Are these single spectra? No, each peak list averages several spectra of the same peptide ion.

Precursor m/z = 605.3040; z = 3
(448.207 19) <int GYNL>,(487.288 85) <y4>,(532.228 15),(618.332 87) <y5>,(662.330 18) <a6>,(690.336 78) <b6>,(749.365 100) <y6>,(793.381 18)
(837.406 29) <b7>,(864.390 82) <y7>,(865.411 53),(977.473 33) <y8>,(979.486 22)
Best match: LEGYNLFLDMMAQIR
Estimated confidence: 90%
Mods: none | Share of listed intensity explained: 83% | Cleavages seen: 6 of 14

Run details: The analysed material came from Zea mays. Fragmented using CID.